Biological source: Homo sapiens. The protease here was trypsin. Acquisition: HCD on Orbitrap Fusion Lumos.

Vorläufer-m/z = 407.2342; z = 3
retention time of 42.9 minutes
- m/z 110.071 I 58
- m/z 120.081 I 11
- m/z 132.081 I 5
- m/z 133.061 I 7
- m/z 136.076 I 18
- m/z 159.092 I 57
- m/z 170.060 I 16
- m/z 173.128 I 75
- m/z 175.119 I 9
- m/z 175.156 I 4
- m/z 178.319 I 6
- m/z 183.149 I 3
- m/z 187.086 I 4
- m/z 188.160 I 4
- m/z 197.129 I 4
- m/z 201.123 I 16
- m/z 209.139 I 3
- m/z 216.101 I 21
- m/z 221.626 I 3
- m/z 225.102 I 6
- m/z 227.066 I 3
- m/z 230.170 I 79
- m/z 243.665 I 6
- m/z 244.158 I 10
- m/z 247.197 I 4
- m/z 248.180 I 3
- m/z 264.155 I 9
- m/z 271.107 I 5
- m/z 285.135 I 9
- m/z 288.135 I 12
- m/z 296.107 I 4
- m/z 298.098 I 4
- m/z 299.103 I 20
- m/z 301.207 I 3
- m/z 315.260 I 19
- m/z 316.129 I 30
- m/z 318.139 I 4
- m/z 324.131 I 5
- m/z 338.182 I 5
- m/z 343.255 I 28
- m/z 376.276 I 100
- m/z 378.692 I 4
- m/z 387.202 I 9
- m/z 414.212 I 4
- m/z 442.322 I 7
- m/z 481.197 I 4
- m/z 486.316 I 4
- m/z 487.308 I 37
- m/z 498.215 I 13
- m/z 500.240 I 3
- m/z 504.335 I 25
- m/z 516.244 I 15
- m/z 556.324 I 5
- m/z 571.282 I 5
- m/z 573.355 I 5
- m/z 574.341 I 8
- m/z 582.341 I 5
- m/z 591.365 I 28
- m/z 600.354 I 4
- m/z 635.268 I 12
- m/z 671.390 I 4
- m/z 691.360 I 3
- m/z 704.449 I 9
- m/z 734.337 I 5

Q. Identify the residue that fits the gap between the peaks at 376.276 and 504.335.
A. The spacing of 128.059 matches glutamine (Q), whose residue mass is 128.059.

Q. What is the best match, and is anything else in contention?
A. TVWEISQK[TMT6plex] (prob. 99%)

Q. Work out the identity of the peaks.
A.
mz,ion
159.092,immonium W
173.128,a2+
201.123,b2+
230.170,intact tag
244.158,y2-NH3++
288.135,internal WE-CO
316.129,internal WE
376.276,y1+
387.202,b3+
487.308,y2-NH3+
504.335,y2+
516.244,b4+
573.355,y3-H2O+
574.341,y3-NH3+
591.365,y3+
704.449,y4+